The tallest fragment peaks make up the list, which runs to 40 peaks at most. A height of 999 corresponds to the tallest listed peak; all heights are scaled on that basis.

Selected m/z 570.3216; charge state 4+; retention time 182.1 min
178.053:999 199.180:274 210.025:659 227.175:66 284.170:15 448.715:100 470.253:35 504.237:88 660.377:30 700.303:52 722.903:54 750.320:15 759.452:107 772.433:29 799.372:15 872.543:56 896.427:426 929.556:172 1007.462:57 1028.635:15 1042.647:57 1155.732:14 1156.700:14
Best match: ILGLVPHAAILGVQPVDDWHK
P(correct): 0.90
Alternatives: -
Modifications: none | Chemical formula: C107H168N28O27 | Monoisotopic mass: 2277.2634 Da | Precursor error: -2.7 ppm | Share of listed intensity explained: 36% | Bond coverage: 8 of 20 | Source protein: Lipoprotein releasing system, permease protein (lolE, Q88KY3) | Stretches of unproven order: G3-A9, I10-G12, V13-Q14, H20-K21
Interpreted peaks:
y2: 284.170
y3: 470.253
y5: 700.303
y6: 799.372
y7: 896.427
y7^2+: 448.715
b2: 227.175
b9: 872.543
b12: 1155.732
y8-17: 1007.462
y8-17^2+: 504.237
a2: 199.180
internal-PVDDWH: 750.320

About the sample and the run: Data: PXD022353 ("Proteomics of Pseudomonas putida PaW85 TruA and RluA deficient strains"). The sample material stems from Pseudomonas putida KT2440. Sample conditions: strain: PaW85 (KT2440 isogenic); material: whole cells; genotype: truA deletion; medium: M9 glucose + casamino acids; time: mid-log phase. enzyme=trypsin. MS instrument: LTQ Orbitrap XL.